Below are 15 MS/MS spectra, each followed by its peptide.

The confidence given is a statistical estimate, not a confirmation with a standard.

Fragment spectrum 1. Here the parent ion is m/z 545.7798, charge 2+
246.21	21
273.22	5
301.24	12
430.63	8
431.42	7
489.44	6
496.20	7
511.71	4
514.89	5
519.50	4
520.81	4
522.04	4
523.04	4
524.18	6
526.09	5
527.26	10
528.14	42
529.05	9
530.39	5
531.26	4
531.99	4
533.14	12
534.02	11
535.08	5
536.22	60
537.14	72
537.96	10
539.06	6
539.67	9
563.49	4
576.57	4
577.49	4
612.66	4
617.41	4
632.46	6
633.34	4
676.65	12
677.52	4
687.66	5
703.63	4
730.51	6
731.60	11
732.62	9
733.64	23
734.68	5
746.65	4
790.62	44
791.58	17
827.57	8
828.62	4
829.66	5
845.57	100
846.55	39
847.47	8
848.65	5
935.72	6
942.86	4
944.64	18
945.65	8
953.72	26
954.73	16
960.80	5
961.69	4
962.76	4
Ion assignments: y2 +VK (246.21), y5 +TTD (563.49), y6 +I (676.65), y7 +N (790.62), y8 +Y (953.72), b2 +HY (301.24), b4 +NI (528.14), b6 +TT (730.51), b7 +D (845.57), b8 +V (944.64), y8-H2O (935.72), b7-H2O (827.57), a2 (273.22), prec-H2O++ (537.14), b4 iso1 (529.05), y6 iso1 (677.52), y7 iso1 (791.58), b7 iso1 (846.55), b8 iso1 (945.65), y8 iso1 (954.73)
Candidates, best first:
* HYNITTDVK (confident, 99%)
Error: -0.4 ppm

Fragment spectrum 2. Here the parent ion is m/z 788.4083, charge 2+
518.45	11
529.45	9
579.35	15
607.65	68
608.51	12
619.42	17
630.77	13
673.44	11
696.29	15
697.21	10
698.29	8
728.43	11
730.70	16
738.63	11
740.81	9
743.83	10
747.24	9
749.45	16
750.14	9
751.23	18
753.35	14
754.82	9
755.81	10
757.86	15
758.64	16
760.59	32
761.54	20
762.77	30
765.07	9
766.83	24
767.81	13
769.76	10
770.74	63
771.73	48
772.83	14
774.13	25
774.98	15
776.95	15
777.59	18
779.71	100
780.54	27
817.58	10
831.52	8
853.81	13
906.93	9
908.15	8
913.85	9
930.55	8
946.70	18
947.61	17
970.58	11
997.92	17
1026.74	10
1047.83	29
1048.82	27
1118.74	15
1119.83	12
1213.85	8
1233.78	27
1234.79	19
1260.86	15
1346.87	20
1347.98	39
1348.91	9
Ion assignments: y4 (518.45), y6 +EL (760.59), y8 +AD (946.70), y9 +T (1047.83), y10 +A (1118.74), y11 +D (1233.78), y12 +L (1346.87), b5 (529.45), prec-H2O++ (779.71), y6 iso1 (761.54), y10 iso1 (1119.83), y11 iso1 (1234.79)
Candidates, best first:
* TKLDATADELIEEK (confident, 99%)
Error: -1.2 ppm

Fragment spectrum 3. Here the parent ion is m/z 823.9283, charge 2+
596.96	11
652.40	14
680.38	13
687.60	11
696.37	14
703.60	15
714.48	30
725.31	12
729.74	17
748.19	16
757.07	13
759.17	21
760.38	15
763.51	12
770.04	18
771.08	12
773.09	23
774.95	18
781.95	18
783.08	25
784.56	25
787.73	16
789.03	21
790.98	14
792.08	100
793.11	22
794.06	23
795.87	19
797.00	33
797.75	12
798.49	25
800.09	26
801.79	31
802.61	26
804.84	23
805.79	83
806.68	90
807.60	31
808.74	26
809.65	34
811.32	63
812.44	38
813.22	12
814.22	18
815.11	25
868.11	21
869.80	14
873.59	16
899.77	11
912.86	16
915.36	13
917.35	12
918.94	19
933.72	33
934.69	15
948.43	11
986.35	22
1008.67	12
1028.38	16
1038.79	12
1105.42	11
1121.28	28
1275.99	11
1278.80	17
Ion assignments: y8 (933.72), y11 +ETD (1278.80), b7 (714.48), b8 +P (811.32), b7-H2O (696.37), prec-H2O++ (815.11), b8 iso1 (812.44), y8 iso1 (934.69)
Candidates, best first:
* TPAVETDPM[Oxidation]AVFKPK (probable, 90%)
Error: +2.1 ppm

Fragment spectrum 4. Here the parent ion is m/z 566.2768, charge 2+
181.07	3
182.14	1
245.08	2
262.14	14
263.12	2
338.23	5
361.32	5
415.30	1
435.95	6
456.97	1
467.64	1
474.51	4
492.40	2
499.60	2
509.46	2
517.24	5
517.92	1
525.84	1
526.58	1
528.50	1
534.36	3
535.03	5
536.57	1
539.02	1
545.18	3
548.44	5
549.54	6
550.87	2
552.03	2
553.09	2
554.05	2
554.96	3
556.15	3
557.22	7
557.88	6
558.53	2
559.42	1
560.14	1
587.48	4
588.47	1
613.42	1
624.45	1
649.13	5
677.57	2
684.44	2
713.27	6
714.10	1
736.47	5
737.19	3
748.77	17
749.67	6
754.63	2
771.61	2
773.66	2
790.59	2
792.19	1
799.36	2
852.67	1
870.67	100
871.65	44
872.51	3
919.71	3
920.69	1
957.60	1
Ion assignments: y3 +GER (361.32), y4 +L (474.51), y5 +L (587.48), y8 +PGE (870.67), y8++ (435.95), y9++ +M[Oxidation] (509.46), b2 +NM[Oxidation] (262.14), b5 +PGE (545.18), b2-NH3 (245.08), a5 (517.24), y5 iso1 (588.47), y8 iso1 (871.65)
Candidates, best first:
* NM[Oxidation]PGELLGER (confident, 99%)
Error: +0.0 ppm

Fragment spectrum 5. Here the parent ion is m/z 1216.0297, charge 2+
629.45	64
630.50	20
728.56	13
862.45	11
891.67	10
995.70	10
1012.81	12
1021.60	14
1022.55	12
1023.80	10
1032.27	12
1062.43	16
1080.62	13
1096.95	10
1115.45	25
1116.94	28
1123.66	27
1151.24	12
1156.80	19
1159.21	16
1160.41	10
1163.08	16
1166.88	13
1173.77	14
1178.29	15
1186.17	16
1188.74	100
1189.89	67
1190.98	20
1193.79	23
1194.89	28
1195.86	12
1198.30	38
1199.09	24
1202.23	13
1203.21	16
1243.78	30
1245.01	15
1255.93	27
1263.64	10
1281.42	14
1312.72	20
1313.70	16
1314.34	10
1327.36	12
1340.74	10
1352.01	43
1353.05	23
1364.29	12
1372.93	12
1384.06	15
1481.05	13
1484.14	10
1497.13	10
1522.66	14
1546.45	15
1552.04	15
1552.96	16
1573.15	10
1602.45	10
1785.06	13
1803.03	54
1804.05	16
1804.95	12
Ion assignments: y5 (629.45), y6 +V (728.56), y7 +Y (891.67), y10 +PAE (1188.74), y11 +Y (1352.01), y12 +E (1481.05), y13 +A (1552.04), b10 (1080.62), b11 +Y (1243.78), b12 +P (1340.74), b16 (1803.03), b8-H2O (862.45), b16-H2O (1785.06), y5 iso1 (630.50), y10 iso1 (1189.89), y11 iso1 (1353.05), y13 iso1 (1552.96), b16 iso1 (1804.05)
Candidates, best first:
* EDSAYDQAAEYPAEYVPNWGR (probable, 90%)
Error: +2.0 ppm

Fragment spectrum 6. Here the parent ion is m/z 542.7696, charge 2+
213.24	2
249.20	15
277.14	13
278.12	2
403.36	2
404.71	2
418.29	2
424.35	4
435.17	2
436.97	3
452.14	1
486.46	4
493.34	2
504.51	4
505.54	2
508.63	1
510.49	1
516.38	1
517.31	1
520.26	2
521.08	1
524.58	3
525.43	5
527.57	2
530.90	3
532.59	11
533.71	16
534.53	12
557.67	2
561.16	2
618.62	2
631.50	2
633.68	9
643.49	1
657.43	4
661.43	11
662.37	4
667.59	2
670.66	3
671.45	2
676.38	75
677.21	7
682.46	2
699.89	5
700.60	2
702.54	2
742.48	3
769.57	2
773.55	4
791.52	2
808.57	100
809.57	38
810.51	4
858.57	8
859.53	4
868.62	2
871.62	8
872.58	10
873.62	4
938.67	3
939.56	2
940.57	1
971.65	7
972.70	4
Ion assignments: y3 +QQK (403.36), y4 +E (532.59), y5 +E (661.43), y6 +F (808.57), y7 +Y (971.65), y7++ (486.46), b2 +IY (277.14), b3 +F (424.35), b5 +EE (682.46), b7 +QQ (938.67), a2 (249.20), a4 (525.43), prec-H2O++ (533.71), y5 iso1 (662.37), y6 iso1 (809.57), y7 iso1 (972.70)
Candidates, best first:
* IYFEEQQK (confident, 99%)
Error: +0.9 ppm

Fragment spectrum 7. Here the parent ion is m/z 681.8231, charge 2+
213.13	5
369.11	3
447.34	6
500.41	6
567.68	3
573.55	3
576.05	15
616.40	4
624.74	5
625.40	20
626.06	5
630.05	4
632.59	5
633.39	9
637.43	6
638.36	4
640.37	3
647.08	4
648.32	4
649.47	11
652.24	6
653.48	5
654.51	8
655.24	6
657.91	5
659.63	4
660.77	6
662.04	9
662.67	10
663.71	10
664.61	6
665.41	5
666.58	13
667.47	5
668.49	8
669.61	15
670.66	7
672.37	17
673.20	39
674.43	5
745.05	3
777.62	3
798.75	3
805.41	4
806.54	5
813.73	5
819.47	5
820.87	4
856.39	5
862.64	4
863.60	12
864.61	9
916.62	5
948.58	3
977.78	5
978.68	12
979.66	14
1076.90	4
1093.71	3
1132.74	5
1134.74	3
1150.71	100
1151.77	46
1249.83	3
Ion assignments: y5 (447.34), y8 +ETE (806.54), y9 +G (863.60), y10 +D (978.68), y11 +D (1093.71), y12 +G (1150.71), y12++ (576.05), y13 +V (1249.83), y13++ (625.40), b5 (500.41), b9 (916.62), y7-H2O (659.63), y12-H2O (1132.74), b7-H2O (668.49), prec-H2O++ (673.20), y12 iso1 (1151.77)
Candidates, best first:
* IVGDDGETESAAAK (confident, 99%)
Error: +0.4 ppm

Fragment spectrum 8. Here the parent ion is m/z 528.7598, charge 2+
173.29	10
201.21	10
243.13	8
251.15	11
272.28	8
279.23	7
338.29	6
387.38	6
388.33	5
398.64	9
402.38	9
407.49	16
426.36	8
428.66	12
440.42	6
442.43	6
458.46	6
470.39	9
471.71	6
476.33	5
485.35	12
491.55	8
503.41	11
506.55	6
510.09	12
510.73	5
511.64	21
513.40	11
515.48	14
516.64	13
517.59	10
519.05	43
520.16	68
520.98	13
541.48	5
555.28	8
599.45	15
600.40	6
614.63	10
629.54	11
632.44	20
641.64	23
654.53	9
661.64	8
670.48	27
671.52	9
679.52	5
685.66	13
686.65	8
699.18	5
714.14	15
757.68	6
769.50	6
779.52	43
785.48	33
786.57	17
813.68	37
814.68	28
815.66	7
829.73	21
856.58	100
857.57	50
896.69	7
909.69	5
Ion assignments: y2 +YR (338.29), y3 +F (485.35), y4 +N (599.45), y5 +A (670.48), y6 +D (785.48), y7 +A (856.58), b2 +SL (201.21), b3 +A (272.28), b4 +D (387.38), b5 +A (458.46), b5-H2O (440.42), b6-NH3 (555.28), a2 (173.29), prec-H2O++ (520.16), y4 iso1 (600.40), y5 iso1 (671.52), y6 iso1 (786.57), y7 iso1 (857.57)
Candidates, best first:
* SLADANFYR (confident, 99%)
Error: +1.4 ppm

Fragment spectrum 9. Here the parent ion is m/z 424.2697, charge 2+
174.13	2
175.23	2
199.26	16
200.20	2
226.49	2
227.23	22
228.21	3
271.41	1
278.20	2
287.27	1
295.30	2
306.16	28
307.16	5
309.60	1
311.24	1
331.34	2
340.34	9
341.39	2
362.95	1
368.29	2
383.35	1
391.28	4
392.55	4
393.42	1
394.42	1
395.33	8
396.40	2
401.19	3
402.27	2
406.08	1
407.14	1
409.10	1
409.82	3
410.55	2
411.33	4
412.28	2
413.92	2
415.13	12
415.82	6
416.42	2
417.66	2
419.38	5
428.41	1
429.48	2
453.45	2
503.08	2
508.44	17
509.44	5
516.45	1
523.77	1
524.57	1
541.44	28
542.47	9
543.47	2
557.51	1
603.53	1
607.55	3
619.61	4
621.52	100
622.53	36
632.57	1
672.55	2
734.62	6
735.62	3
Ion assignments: y3 +TM[Oxidation]K (395.33), y4 +L (508.44), y5 +L (621.52), y6 +L (734.62), b2 +LL (227.23), b3 +L (340.34), b4 +L (453.45), a2 (199.26), y3 iso1 (396.40), y4 iso1 (509.44), y5 iso1 (622.53), y6 iso1 (735.62)
Candidates, best first:
* LLLLTM[Oxidation]K (probable, 90%)
Error: -0.0 ppm

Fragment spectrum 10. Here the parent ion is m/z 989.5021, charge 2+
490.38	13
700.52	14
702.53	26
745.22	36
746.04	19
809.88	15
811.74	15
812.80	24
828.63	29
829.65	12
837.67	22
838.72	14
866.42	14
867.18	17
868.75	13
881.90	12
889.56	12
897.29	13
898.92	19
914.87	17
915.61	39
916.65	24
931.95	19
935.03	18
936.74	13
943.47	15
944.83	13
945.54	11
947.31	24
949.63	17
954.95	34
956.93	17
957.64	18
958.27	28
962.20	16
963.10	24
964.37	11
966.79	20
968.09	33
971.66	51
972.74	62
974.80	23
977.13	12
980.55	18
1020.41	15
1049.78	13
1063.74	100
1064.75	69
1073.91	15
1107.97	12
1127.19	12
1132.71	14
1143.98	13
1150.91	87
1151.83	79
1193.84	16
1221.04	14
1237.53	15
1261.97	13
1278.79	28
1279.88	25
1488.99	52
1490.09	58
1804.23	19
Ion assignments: y7 (837.67), y8 +E (966.79), y9 +P (1063.74), y10 +S (1150.91), y11 +Q (1278.79), y13 +PI (1488.99), y13++ (745.22), y14++ +E (809.88), b4 (490.38), b6 +PI (700.52), b7 +Q (828.63), b8 +S (915.61), y8-NH3 (949.63), y10-H2O (1132.71), prec-H2O++ (980.55), b7 iso1 (829.65), y7 iso1 (838.72), b8 iso1 (916.65), y9 iso1 (1064.75), y10 iso1 (1151.83), y11 iso1 (1279.88), y13 iso1 (1490.09)
Candidates, best first:
* VFNEPIQSPEPTYTSIR (confident, 99%)
Error: +2.7 ppm

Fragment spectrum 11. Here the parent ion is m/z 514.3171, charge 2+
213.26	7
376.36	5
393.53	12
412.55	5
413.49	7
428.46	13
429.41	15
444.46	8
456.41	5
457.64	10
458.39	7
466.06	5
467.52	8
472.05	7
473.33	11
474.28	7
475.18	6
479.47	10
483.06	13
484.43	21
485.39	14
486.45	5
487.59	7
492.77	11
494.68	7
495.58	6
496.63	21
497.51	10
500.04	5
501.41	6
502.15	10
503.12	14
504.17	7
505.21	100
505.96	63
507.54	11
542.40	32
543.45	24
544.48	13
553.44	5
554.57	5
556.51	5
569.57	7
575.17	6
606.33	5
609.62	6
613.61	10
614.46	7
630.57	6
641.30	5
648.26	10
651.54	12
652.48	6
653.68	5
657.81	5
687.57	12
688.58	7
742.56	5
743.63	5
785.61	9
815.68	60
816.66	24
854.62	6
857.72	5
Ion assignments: y4 (444.46), y6 +SV (630.57), y7 +G (687.57), y9 +GA (815.68), b2 +LV (213.26), b6-H2O (467.52), prec-H2O++ (505.21), y9 iso1 (816.66)
Candidates, best first:
* LVGAGSVVVAR (confident, 99%)
Error: +1.0 ppm

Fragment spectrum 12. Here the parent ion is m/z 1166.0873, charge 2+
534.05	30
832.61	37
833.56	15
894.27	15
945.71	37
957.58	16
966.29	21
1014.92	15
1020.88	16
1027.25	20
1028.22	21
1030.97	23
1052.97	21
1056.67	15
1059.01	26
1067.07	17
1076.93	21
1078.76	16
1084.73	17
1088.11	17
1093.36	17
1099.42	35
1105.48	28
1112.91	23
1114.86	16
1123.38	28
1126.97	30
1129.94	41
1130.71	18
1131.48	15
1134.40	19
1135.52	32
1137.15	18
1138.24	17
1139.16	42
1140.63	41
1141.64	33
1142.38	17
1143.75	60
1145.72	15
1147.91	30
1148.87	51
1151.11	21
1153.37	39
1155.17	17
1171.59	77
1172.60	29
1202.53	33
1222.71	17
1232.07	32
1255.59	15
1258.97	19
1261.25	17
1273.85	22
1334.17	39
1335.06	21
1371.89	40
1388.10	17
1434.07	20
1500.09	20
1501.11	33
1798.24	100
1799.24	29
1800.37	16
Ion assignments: y7 (832.61), y8 +L (945.71), y9 +L (1059.01), y10 +A (1129.94), y11 +E (1258.97), y12 +L (1371.89), y13 +E (1501.11), y16 +PEA (1798.24), y18++ +EL (1020.88), y19++ +Q (1084.73), b10 (1202.53), b11 +A (1273.85), b13 +LL (1500.09), b9-NH3 (1056.67), y7 iso1 (833.56), y16 iso1 (1799.24)
Candidates, best first:
* YQELPEAELEALLAQVEEEK (confident, 99%)
Error: +3.0 ppm

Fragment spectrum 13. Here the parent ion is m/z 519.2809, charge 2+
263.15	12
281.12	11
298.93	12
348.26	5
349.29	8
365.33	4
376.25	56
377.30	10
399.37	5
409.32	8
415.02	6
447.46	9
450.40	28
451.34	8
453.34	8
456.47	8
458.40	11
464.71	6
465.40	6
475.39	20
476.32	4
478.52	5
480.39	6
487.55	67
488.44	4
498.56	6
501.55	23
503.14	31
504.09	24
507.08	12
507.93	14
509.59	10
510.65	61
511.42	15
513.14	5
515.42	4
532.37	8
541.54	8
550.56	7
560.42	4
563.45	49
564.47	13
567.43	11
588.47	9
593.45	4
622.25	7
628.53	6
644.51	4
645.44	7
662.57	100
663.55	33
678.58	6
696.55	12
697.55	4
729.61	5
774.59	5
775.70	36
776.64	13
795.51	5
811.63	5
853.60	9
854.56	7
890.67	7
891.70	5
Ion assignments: y3 +TTK (349.29), y4 +T (450.40), y5 +L (563.45), y6 +V (662.57), y7 +I (775.70), y8 +D (890.67), b2 +M[Oxidation]D (263.15), b3 +I (376.25), b4 +V (475.39), b5 +L (588.47), y6-H2O (644.51), y6-NH3 (645.44), a3 (348.26), a5 (560.42), prec-H2O++ (510.65), b3 iso1 (377.30), y4 iso1 (451.34), b4 iso1 (476.32), y5 iso1 (564.47), y6 iso1 (663.55), y7 iso1 (776.64)
Candidates, best first:
* M[Oxidation]DIVLTTTK (confident, 99%)
Error: -0.2 ppm

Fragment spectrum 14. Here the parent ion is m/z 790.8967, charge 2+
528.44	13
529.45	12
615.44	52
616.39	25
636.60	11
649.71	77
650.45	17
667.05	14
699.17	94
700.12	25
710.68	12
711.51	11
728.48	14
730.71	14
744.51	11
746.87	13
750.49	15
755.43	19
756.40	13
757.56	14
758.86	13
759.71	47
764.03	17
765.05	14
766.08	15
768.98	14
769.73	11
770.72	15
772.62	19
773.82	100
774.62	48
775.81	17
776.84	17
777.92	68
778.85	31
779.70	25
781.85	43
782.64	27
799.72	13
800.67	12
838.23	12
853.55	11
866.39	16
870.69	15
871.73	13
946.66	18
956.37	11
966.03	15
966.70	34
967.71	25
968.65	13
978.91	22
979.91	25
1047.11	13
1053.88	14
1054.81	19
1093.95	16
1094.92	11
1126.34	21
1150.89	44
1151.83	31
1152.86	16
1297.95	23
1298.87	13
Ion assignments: y4 (528.44), y5 +S (615.44), y6 +I (728.48), y7 +A (799.72), y8 +M[Oxidation] (946.66), y9 +F (1093.95), y10 +G (1150.89), y11 +M[Oxidation] (1297.95), y11++ (649.71), y12++ +V (699.17), b8 (853.55), b9 +I (966.70), b10 +S (1053.88), prec-H2O++ (781.85), y5 iso1 (616.39), b9 iso1 (967.71), y9 iso1 (1094.92), y10 iso1 (1151.83), y11 iso1 (1298.87)
Candidates, best first:
* ALVM[Oxidation]GFM[Oxidation]AISSFFK (confident, 99%)
Error: +0.6 ppm

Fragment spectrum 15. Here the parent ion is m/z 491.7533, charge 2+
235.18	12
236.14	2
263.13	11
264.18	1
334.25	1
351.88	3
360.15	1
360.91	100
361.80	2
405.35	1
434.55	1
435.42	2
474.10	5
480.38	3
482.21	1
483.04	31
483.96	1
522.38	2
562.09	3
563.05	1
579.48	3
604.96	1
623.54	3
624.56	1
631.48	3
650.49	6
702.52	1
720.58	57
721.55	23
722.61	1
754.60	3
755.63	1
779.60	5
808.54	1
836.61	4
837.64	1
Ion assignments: y5 (623.54), y6 +P (720.58), y6++ (360.91), b2 +DF (263.13), y6-H2O++ (351.88), a2 (235.18), prec-H2O++ (483.04), y5 iso1 (624.56), y6 iso1 (721.55)
Candidates, best first:
* DFPTSFIR (confident, 99%)
Error: +0.1 ppm

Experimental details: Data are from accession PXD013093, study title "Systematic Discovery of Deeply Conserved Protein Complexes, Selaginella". The sample was prepared from Selaginella moellendorffii. Digestion enzyme: trypsin. Run on Orbitrap Fusion Lumos. Fragment masses are of low resolution, good to about 0.5 m/z.